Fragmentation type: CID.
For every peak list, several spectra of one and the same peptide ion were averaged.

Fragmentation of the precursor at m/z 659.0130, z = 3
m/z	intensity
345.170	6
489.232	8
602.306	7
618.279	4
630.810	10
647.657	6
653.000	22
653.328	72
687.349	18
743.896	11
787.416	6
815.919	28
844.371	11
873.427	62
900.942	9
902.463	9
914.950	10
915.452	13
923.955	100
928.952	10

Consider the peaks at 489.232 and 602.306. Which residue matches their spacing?
The step is 113.074; leucine or isoleucine (L/I) has residue mass 113.084 and matches it.

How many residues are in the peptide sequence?
Residue count: 17.

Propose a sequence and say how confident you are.
KTDGSILLFRPEENAER (confident)

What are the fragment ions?
345.170 → b3
489.232 → b5
602.306 → b6
618.279 → y5
630.810 → y10²⁺
653.000 → precursor-H2O³⁺
653.328 → precursor-NH3³⁺
687.349 → y11²⁺
743.896 → b13²⁺
787.416 → y13²⁺
815.919 → y14²⁺
844.371 → y7
873.427 → y15²⁺
900.942 → b16²⁺
914.950 → y16-H2O²⁺
915.452 → y16-NH3²⁺
923.955 → y16²⁺